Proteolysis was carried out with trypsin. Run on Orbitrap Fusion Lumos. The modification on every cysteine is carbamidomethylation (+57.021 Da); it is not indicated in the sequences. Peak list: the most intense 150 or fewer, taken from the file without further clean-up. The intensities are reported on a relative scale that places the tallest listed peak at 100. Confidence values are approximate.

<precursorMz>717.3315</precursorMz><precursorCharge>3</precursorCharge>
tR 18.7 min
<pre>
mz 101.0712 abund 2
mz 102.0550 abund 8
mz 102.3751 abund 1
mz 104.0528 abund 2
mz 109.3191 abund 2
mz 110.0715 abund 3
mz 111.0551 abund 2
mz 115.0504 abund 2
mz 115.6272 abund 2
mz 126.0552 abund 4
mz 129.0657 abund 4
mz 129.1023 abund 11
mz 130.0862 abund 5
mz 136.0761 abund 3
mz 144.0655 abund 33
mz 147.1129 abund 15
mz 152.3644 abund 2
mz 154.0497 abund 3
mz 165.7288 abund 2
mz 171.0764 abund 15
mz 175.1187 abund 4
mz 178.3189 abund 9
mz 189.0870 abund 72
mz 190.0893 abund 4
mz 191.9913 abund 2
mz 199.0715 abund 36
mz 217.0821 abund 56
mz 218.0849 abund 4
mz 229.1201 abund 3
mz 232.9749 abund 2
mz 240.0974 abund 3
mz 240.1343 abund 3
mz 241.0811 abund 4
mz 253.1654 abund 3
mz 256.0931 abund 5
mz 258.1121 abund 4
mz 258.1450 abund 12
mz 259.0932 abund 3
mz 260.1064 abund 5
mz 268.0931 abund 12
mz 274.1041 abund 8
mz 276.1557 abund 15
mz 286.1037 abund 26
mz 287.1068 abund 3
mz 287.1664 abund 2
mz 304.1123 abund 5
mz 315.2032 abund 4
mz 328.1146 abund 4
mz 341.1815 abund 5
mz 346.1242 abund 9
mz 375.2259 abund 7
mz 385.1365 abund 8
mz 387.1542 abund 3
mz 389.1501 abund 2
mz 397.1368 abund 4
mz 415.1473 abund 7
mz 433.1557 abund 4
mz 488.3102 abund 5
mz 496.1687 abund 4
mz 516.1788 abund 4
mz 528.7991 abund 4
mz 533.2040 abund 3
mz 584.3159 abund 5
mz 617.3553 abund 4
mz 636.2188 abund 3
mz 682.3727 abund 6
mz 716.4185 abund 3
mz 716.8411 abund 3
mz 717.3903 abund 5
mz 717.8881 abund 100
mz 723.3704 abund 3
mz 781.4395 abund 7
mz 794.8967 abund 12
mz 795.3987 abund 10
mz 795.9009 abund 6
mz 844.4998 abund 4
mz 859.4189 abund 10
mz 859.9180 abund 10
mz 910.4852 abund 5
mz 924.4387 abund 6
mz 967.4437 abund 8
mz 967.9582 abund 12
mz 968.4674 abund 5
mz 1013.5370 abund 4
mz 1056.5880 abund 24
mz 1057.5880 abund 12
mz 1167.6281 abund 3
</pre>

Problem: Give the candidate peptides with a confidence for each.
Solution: DTSEEGSEMQPDKVELVEK - 99%

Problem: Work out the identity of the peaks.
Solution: [(101.07, "immonium Q"), (102.06, "immonium E"), (104.05, "immonium M"), (129.10, "y1-H2O"), (130.09, "y1-NH3"), (147.11, "y1"), (189.09, "a2"), (190.09, "a2 iso1"), (199.07, "b2-H2O"), (217.08, "b2"), (218.08, "b2 iso1"), (229.12, "int. VE"), (241.08, "int. EE-H2O"), (256.09, "int. EGS-H2O"), (258.15, "y2-H2O"), (259.09, "int. EE"), (260.11, "int. MQ"), (274.10, "int. EGS"), (276.16, "y2"), (286.10, "b3-H2O"), (287.11, "b3-H2O iso1"), (304.11, "b3"), (328.11, "int. SEE-H2O"), (341.18, "int. PDK"), (346.12, "int. SEE"), (375.23, "y3"), (389.15, "int. EMQ"), (415.15, "b4-H2O"), (433.16, "b4"), (488.31, "y4"), (528.80, "y9 2+"), (584.32, "y10-NH3 2+"), (617.36, "y5"), (682.37, "int. PDKVEL"), (794.90, "y14 2+"), (795.40, "y14 2+ iso1"), (795.90, "y14 2+ iso2"), (844.50, "y7"), (859.42, "y15 2+"), (859.92, "y15 2+ iso1"), (967.44, "y17 2+"), (1056.59, "y9"), (1057.59, "y9 iso1"), (1167.63, "y10-NH3")]

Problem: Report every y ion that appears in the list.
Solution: y1, y2, y3, y4, y5, y7, y9, y14, y15 and y17.

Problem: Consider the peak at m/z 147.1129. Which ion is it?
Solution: At m/z 147.1129 the ion is y1, which denotes the last residue (K), charge 1+.

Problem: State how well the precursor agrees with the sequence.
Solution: theoretical_mz=717.3317; error=-0.3 ppm.

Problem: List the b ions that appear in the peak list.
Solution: b2, b3 and b4.